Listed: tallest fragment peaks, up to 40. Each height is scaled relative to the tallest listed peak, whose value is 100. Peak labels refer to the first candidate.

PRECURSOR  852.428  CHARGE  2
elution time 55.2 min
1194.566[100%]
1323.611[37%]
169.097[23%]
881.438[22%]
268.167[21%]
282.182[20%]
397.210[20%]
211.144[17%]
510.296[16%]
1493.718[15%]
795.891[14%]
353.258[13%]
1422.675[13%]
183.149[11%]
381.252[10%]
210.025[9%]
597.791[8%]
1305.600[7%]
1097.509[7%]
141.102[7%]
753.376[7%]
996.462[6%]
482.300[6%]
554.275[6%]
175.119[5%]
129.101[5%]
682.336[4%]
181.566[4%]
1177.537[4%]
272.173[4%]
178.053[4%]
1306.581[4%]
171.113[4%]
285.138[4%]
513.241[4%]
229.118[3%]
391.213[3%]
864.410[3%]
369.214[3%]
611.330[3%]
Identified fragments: {"141.102": "int PA-CO", "169.097": "int PA", "171.113": "int AV", "175.119": "y1", "183.149": "a2", "211.144": "b2", "229.118": "int VE", "268.167": "int PAV", "282.182": "b3", "353.258": "a4", "381.252": "b4", "391.213": "y3", "397.210": "int PAVE", "482.300": "a5", "510.296": "b5", "554.275": "y4", "597.791": "y10++", "682.336": "y5", "753.376": "y6", "795.891": "y14++", "864.410": "y7-NH3", "881.438": "y7", "996.462": "y8", "1097.509": "y9", "1177.537": "y10-NH3", "1194.566": "y10", "1305.600": "y11-H2O", "1306.581": "y11-NH3", "1323.611": "y11", "1422.675": "y12", "1493.718": "y13"}
Best match: LPAVEPTDQAQYLCR
Match confidence: 0.99
Intensity explained: 92%
Source protein: Basement membrane-specific heparan sulfate proteoglycan core protein (HSPG2, P98160)
Taxon: Homo sapiens
Order not shown by the fragments: L13-C14

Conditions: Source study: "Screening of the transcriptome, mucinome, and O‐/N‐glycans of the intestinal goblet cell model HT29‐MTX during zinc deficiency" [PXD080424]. This one is from Homo sapiens. The proteins underwent trypsin digestion. Mass spectrometer: Orbitrap Eclipse. Fragmentation method: HCD.